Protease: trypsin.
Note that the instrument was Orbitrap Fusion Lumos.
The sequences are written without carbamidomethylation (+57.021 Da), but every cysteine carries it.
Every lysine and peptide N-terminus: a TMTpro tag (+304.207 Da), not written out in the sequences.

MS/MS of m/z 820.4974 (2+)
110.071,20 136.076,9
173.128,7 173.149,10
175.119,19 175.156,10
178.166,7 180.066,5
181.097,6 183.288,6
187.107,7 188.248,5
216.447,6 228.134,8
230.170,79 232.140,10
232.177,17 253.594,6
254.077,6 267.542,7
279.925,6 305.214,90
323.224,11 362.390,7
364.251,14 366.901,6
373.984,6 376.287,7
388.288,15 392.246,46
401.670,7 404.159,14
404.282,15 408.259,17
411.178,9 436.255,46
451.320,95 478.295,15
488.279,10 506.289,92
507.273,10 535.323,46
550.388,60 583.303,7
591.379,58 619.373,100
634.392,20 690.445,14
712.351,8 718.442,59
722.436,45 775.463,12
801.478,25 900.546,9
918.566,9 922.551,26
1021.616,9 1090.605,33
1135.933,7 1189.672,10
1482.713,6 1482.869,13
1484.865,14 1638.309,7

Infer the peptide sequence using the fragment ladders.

Precursor record: m/z 820.4974 | charge 2+ | neutral mass 1638.980 Da.

Starting from water plus a proton (19.018), the y series reads from the C-terminus:
y1 451.320: +432.302 = K(+304.21)
y2 550.388: +99.068 = V
y4 722.436: +172.048 = tentatively D + G, order unknown
y6 922.551: +200.115 = tentatively L/I + S, or T + V, order unknown
y7 1021.616: +99.065 = V
What is left from the last y ion to MH+: 618.37 = a gap of unknown composition

b fragments, read from the N-terminus, starting with one proton (1.007):
b1 392.246: +391.239 = S with the terminal +304.21
b2 506.289: +114.043 = N
b3 619.373: +113.084 = L/I
b4 718.442: +99.069 = V
b6 918.566: +200.124 = tentatively L/I + S, or T + V, order unknown
b8 1090.605: +172.039 = tentatively D + G, order unknown
b9 1189.672: +99.067 = V
Going from the last b ion to the whole peptide (MH+ minus water): 432.30 = K(+304.21)

Reading, N- to C-terminus: SNLV[200.124 Da][172.039 Da]VK (unresolved stretches are given as masses). L is written for L/I.

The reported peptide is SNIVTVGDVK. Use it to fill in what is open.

Gap 200.124 -> TV (200.116)
Gap 172.039 -> GD (172.048)
Total: 1638.980 Da calculated, 1638.980 Da from the precursor.

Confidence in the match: almost certain
Ion assignments: y1 451.32, y2 550.39, y4 722.44, y6 922.55, y7 1021.62, b1 392.25, b2 506.29, b3 619.37, b4 718.44, b6 918.57, b8 1090.61, b9 1189.67, b2-H2O 488.28, b5-H2O 801.48, b6-H2O 900.55, a1 364.25, a2 478.30, a3 591.38, a4 690.45, internal-NI 228.13, tag ion 305.21